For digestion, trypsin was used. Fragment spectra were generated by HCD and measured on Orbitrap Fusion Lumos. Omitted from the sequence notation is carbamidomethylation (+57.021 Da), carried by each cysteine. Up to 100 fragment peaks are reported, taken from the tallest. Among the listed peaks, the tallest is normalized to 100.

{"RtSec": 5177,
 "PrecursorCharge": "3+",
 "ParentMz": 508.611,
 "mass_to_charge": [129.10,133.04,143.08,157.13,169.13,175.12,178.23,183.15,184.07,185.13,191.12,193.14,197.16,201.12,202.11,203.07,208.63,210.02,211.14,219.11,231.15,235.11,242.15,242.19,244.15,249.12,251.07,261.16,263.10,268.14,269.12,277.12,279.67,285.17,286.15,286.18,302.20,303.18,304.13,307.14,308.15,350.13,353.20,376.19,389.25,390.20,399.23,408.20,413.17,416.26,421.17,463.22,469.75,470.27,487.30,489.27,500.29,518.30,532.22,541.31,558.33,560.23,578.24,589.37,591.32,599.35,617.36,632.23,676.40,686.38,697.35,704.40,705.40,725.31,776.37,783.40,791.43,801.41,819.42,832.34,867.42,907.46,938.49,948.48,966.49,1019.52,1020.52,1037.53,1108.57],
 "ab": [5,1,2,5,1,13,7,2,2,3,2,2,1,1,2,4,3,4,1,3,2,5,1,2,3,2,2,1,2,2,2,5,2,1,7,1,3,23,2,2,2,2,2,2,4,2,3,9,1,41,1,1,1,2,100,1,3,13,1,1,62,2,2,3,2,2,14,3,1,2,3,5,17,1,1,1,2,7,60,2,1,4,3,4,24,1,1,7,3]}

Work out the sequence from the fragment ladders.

Precursor m/z 508.611, charge 3+, neutral mass 1522.811 Da.

Beginning at water plus a proton (19.018), read the y ions from the C-terminus:
y1 175.12: +156.10 = R
y2 303.18: +128.06 = Q
y3 416.26: +113.08 = L/I
y4 487.30: +71.04 = A
y5 558.33: +71.03 = A
y6 705.40: +147.07 = F
y8 907.46: +202.06 = a gap, perhaps A + M, or D + S
Step from the last y ion to MH+: 616.36 = an unassigned stretch

We read the b series from the N-terminus, starting from a proton (1.007):
b2 242.19: +241.18 = a gap, perhaps K + L/I
b3 389.25: +147.06 = F
b4 518.30: +129.05 = E
b5 617.36: +99.06 = V
b6 704.40: +87.04 = S
b7 819.42: +115.02 = D
b8 966.49: +147.07 = F
b9 1037.53: +71.04 = A
b10 1108.57: +71.04 = A
From the end of the b ladder to the whole peptide (MH+, less water): 397.24 = an unassigned stretch

From these steps alone: {241.18}FEVSDFAALQR. Any L could be I.

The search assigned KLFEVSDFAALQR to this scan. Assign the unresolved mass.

- KL: calculated 241.179, observed 241.18
The peptide's calculated mass is 1522.814 Da.

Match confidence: high
Fragment annotation:
487.30 y(4)
558.33 y(5)
819.42 b(7)
416.26 y(3)
966.49 b(8)
303.18 y(2)
705.40 y(6)
617.36 b(5)
518.30 b(4)
175.12 y(1)
286.15 y(2)-NH3
801.41 b(7)-H2O
1037.53 b(9)
704.40 b(6)
235.11 DF-CO internal
157.13 AL-CO internal
277.12 FE internal
203.07 SD internal
389.25 b(3)
907.46 y(8)
948.48 b(8)-H2O
589.37 a(5)
938.49 a(8)
219.11 FA internal
208.63 y(3)++
1108.57 b(10)
399.23 y(3)-NH3
500.29 b(4)-H2O
185.13 AL internal
244.15 y(4)++
191.12 FA-CO internal
242.19 b(2)
686.38 b(6)-H2O
599.35 b(5)-H2O
470.27 y(4)-NH3
143.08 AA internal
376.19 FEV internal
350.13 SDF internal
279.67 y(5)++
390.20 LFE internal
263.10 DF internal
791.43 a(7)
249.12 FE-CO internal
353.20 y(6)++
541.31 y(5)-NH3
285.17 y(2)-H2O
261.16 LF internal
1020.52 b(9)-H2O 13C
1019.52 b(9)-H2O
242.15 LQ internal
421.17 SDFA internal
489.27 LFEV internal
676.40 a(6)